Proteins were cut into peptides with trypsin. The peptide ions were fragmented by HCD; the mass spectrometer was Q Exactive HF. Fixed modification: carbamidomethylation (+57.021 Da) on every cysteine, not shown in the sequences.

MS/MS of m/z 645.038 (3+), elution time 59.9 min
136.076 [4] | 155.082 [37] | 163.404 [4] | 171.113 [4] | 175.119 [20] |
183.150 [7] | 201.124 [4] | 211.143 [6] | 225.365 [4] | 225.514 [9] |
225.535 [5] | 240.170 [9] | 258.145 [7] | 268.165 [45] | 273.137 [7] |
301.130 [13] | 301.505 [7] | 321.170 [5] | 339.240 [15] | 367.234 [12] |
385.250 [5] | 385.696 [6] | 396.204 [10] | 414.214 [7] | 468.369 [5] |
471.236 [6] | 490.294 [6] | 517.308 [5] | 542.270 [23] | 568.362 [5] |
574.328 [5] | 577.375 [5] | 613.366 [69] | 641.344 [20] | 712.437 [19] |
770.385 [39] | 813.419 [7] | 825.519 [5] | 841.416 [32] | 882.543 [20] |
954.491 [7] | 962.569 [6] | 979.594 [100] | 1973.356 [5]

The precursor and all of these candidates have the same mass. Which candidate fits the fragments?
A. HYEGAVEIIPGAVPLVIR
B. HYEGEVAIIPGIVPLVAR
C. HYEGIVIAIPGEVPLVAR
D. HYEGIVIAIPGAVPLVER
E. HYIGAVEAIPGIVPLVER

The answer is E. b and y ions matched: 2 for A, 2 for B, 2 for C, 4 for D and 16 for E.

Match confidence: confident, 99%
Assignments: 175.119: y1, 613.366: y5, 712.437: y6, 825.519: y7, 882.543: y8, 979.594: y9, 490.294: y9^2, 301.130: b2, 414.214: b3, 471.236: b4, 542.270: b5, 641.344: b6, 321.170: b6^2, 770.385: b7, 385.696: b7^2, 841.416: b8, 962.569: y9-17, 396.204: b3-18, 273.137: a2, 155.082: int PG, 171.113: int IG, 183.150: int IP-28, 211.143: int IP, 268.165: int IPG, 367.234: int PGIV, 577.375: int PGIVPL, 136.076: imm Y